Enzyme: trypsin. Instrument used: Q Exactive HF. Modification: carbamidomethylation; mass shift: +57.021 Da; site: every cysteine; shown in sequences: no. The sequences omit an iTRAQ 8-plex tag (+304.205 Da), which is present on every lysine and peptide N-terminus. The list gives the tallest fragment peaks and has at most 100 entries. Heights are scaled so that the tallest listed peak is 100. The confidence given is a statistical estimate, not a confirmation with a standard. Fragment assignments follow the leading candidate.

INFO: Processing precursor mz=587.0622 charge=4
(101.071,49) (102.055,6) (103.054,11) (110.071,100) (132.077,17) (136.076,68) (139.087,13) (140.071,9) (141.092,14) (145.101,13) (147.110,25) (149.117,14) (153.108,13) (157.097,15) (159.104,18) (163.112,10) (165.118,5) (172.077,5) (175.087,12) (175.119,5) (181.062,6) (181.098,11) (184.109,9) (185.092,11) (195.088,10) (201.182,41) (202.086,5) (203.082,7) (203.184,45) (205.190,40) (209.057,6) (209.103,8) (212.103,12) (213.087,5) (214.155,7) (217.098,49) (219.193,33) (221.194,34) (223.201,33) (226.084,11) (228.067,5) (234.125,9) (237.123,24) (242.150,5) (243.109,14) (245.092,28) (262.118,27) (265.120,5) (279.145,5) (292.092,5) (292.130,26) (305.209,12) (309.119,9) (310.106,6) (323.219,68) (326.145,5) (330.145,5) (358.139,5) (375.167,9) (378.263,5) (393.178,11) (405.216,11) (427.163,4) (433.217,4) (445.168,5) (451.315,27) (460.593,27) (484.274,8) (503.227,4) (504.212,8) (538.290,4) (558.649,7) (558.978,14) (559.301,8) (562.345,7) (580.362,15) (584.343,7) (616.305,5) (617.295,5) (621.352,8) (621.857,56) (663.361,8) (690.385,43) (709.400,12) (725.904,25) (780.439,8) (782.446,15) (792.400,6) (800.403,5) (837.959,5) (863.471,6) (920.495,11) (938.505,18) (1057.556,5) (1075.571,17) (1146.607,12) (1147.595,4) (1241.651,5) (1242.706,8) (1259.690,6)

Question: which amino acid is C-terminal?
Residue: lysine (K).

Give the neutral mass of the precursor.
Neutral mass: 2344.220 Da; formula: (m/z − 1.00728) × 4.

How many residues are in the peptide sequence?
15 residues.

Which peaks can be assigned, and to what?
451.315 -> y1 | 580.362 -> y2 | 709.400 -> y3 | 780.439 -> y4 | 938.505 -> y6 | 1075.571 -> y7 | 538.290 -> y7²⁺ | 1146.607 -> y8 | 1259.690 -> y9 | 562.345 -> y2-H2O | 863.471 -> y5-H2O | 920.495 -> y6-H2O | 1057.556 -> y7-H2O | 621.352 -> y9-H2O²⁺ | 375.167 -> int QTY-H2O | 393.178 -> int QTY | 405.216 -> int YQL | 101.071 -> imm Q | 102.055 -> imm E | 110.071 -> imm H | 136.076 -> imm Y

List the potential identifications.
FNQTYQLAHGTAEEK
Probability correct: 0.99

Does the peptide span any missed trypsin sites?
Count: 0.